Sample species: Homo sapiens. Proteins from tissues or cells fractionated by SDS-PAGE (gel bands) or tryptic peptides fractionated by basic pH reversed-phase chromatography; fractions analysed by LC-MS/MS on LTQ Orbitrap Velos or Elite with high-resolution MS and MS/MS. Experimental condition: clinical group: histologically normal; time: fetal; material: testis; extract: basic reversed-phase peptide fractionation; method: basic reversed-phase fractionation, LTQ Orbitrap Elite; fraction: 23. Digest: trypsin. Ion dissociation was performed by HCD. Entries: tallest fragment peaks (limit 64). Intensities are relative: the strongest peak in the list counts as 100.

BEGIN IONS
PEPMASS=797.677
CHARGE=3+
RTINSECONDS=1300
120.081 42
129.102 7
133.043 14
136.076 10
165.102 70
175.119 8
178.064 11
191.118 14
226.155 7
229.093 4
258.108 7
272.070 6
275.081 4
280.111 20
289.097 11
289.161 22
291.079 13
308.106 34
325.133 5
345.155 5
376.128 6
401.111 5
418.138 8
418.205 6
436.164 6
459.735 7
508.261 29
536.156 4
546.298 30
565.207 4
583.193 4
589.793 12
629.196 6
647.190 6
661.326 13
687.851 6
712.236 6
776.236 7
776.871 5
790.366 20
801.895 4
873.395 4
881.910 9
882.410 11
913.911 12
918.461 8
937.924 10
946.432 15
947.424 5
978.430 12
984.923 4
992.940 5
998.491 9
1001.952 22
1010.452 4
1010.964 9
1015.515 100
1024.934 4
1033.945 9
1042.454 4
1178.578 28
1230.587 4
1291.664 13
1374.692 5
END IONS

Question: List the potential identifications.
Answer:
* FC(+57.02)QEC(+57.02)NNM(+15.99)LYPKEDKENR: 0.99

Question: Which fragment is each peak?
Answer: 1015.515 y(8), 120.081 imm(F), 308.106 b(2), 546.298 y(4), 508.261 y(8)²⁺, 1178.578 y(9), 289.161 y(2), 790.366 y(6), 280.111 a(2), 946.432 y(15)-CH4SO²⁺, 133.043 imm(C(cam)), 661.326 y(5), 1291.664 y(10), 913.911 y(14)²⁺, 589.793 y(9)²⁺, 978.430 y(15)²⁺, 289.097 internal C(+57.02)Q, 882.410 y(14)-CH4SO²⁺ M+1, 136.076 imm(Y), 998.491 y(8)-NH3, 881.910 y(14)-CH4SO²⁺, 1033.945 y(16)-NH3²⁺, 418.138 internal C(+57.02)QE, 175.119 y(1), 918.461 y(7), 226.155 internal PK, 258.108 internal QE, 459.735 y(7)²⁺, 418.205 y(3), 376.128 internal NNM(+15.99), 436.164 b(3), 1374.692 y(11)-CH4SO, 776.871 y(12)²⁺, 536.156 internal C(+57.02)NNM(+15.99), 229.093 internal NN, 275.081 internal C(+57.02)N, 1042.454 y(16)²⁺, 565.207 b(4)

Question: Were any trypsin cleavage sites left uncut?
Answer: The missed-cleavage count is 2, with no cut after K12 and K15.